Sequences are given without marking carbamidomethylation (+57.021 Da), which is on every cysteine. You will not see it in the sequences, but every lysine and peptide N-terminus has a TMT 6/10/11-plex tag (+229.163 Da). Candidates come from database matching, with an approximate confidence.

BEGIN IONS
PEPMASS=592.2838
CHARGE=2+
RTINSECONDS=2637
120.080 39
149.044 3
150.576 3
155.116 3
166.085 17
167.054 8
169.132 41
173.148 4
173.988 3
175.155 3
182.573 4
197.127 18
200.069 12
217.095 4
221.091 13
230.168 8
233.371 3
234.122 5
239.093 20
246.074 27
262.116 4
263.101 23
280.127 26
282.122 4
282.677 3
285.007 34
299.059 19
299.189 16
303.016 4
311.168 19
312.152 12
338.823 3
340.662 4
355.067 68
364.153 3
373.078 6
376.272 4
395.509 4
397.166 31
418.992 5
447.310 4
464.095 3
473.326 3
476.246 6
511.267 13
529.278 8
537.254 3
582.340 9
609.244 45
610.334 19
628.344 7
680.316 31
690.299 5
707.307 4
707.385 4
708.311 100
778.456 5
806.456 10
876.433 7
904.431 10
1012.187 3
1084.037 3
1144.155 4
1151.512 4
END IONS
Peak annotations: 120.08 is imm. F | 166.09 is y1 | 169.13 is int. VP-CO | 197.13 is int. VP | 230.17 is tag ion | 262.12 is y2-H2O | 263.10 is y2-NH3 | 280.13 is y2 | 311.17 is int. PVN | 312.15 is int. PDV | 397.17 is b1 | 476.25 is y4 | 511.27 is b3-H3PO4 | 609.24 is b3 | 610.33 is b4-H3PO4 | 680.32 is a4 | 690.30 is b4-H2O | 707.39 is b5-H3PO4 | 708.31 is b4 | 806.46 is b6-H3PO4 | 876.43 is a6 | 904.43 is b6
Suggested sequence: S[Phospho]PDVPVNF, probability 99%
Elemental formula: C48[13C]4H80N10[15N]O18P; Monoisotopic mass: 1182.5525 Da; Error: +0.5 ppm; Matched intensity: 58%; Species: Danio rerio; Measured neutral mass: 1182.553 Da; Termini: one end was not made by the enzyme; Stretches of unproven order: P2-D3, P5-V6

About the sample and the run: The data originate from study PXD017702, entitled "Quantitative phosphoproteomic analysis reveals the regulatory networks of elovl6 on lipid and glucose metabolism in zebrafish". Origin (species): Danio rerio. Sample conditions: material: liver; extract: IMAC phosphopeptide enrichment; tmt mix: wild type and elovl6 knockout livers. Digest: trypsin. Run on Q Exactive Plus, fragmented with HCD.